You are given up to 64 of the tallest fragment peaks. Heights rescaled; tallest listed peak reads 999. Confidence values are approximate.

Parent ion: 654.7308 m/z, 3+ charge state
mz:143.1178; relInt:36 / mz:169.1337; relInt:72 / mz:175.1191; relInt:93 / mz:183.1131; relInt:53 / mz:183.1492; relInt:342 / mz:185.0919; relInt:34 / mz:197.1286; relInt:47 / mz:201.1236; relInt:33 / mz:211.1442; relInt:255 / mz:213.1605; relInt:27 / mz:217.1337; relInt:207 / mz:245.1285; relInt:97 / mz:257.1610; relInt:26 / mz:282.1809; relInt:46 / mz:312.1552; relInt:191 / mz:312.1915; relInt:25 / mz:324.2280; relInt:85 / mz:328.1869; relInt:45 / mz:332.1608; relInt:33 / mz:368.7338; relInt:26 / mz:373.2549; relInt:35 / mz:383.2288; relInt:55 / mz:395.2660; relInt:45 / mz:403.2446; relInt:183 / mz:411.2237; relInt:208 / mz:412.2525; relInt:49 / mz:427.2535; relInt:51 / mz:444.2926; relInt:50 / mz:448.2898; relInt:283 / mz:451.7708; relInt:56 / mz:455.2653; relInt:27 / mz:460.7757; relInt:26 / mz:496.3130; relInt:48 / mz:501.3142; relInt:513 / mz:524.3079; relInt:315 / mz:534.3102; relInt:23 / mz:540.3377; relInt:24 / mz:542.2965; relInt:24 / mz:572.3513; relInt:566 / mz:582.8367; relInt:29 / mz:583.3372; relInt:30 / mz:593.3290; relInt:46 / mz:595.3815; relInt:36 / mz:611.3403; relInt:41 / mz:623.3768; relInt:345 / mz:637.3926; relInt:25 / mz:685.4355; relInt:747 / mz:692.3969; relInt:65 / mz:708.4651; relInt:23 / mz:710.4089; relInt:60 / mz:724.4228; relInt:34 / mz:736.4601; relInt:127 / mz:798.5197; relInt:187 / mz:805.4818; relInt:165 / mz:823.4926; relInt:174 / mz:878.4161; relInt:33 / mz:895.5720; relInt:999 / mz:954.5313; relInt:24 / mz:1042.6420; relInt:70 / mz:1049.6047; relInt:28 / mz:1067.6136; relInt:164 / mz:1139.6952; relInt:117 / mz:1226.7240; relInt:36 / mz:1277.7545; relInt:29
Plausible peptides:
1. PVDVLVLSPFPILAGAVVR, probability 99%
Formula: C94H156N22O23
Calculated mass: 1961.1714 Da
Precursor error: -0.4 ppm
Explained intensity: 89%
Backbone bonds with an ion: 16 of 18
Organism: Cupriavidus necator
Precursor neutral mass: 1961.171 Da
Matched peaks:
a2 169.1337
y1 175.1191
internal-LS-H2O 183.1131
internal-PI-CO 183.1492
internal-SP 185.0919
b2 197.1286
internal-LS 201.1236
internal-PI 211.1442
internal-VL 213.1605
internal-PF-CO 217.1337
internal-PF 245.1285
y2-NH3 257.1610
b3 312.1552
internal-PIL 324.2280
internal-DVL 328.1869
internal-SPF 332.1608
y3 373.2549
a4 383.2288
internal-PILA 395.2660
b4 411.2237
internal-VDVL 427.2535
y4 444.2926
y9++ 448.2898
internal-PFPI 455.2653
a5 496.3130
y5 501.3142
b5 524.3079
y6 572.3513
a6 595.3815
b6 623.3768
y7 685.4355
a7 708.4651
b7 736.4601
y8 798.5197
b8-H2O 805.4818
b8 823.4926
y9 895.5720
y10 1042.6420
b10-H2O 1049.6047
b10 1067.6136
y11 1139.6952
y12 1226.7240
b12 1277.7545

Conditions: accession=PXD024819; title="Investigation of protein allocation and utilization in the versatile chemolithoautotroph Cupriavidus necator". Species sampled: Cupriavidus necator H16. The sample: strain: H16 (DSM 428); genome: GCA_000009285.2; material: whole cells; setting: chemostat steady state; medium: minimal medium, ammonium limitation (fructose carbon source); dilution rate: 0.20 per hour. Digestion protease: trypsin. Measured on Q Exactive HF (HCD).